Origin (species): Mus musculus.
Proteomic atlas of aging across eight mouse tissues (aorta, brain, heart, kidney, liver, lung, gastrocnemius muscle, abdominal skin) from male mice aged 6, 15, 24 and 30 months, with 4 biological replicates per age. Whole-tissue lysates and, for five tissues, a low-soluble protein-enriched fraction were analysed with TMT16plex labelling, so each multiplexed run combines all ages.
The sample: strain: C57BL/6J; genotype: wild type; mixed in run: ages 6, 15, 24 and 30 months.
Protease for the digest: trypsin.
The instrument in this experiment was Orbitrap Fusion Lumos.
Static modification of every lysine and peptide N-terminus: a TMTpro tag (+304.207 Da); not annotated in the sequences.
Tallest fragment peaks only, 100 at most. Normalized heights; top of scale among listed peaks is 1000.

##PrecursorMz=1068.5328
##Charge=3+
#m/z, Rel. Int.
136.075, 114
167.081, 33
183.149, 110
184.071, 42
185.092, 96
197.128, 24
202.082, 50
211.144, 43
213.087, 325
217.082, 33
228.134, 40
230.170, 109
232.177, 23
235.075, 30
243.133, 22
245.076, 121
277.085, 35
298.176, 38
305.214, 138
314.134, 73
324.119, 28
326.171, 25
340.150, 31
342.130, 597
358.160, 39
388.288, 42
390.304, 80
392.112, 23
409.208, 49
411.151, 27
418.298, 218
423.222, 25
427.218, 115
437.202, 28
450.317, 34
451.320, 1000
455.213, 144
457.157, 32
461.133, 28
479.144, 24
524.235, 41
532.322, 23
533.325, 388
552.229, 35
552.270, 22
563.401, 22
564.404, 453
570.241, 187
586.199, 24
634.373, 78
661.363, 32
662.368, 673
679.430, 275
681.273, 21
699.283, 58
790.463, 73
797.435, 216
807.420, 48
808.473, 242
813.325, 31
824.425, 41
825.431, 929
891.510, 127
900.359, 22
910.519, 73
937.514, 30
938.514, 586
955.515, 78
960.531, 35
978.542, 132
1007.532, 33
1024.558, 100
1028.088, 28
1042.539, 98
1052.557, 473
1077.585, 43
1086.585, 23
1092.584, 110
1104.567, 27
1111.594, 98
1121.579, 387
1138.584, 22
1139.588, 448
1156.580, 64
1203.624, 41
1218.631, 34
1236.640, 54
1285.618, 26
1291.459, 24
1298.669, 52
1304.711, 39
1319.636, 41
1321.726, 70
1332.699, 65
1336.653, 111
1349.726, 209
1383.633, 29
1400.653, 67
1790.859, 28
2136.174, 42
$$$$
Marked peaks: y1 +K (451.320), y2 +I (564.404), y3 +D (679.430), y4 +E (808.473), y5 +M(ox) (955.515), y6 +S (1042.539), y7 +N (1156.580), y8 +E (1285.618), y9 +D (1400.653), b1 +L (418.298), b2 +D (533.325), b3 +E (662.368), b4 +Y (825.431), b5 +L (938.514), b6 +N (1052.557), b7 +S (1139.588), b8 +P (1236.640), b9 +L (1349.726), y4-H2O (790.463), y5-CH4SO (891.510), y6-CH4SO (978.542), y7-CH4SO (1092.584), y9-CH4SO (1336.653), y9-NH3 (1383.633), y13-CH4SO (1790.859), b4-H2O (807.420), b7-H2O (1121.579), b8-H2O (1218.631), b9-NH3 (1332.699), a1 (390.304), a3 (634.373), a4 (797.435), a5 (910.519), a6 (1024.558), a7 (1111.594), a9 (1321.726), int SP-H2O (167.081), int PL-CO (183.149), int NS-H2O (184.071), int SP (185.092), int NS (202.082), int PL (211.144), int PD (213.087), int DE-CO (217.082), int LN (228.134), int SM(ox) (235.075), int EI (243.133), int DE (245.076), int M(ox)E (277.085), int SPL (298.176), int PDE-H2O (324.119), int LPD (326.171), int DEI-H2O (340.150), int PDE (342.130), int DEI (358.160), int M(ox)ED (392.112), int PLPD (423.222), int LPDE (455.213), int SM(ox)ED (479.144), int PLPDE (552.270), int PDEID (570.241), int PDEIDE (699.283), Imm-Y (136.075), whole tag (305.214)
Candidates: {"LDEYLNSPLPDEIDENSM(ox)EDIK": 0.99}
Modified residues: oxidation on M18; Intensity explained: 89%; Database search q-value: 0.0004; Source protein: Chloride intracellular channel protein 4 (Clic4, Q9QYB1); Precursor neutral mass: 3202.577 Da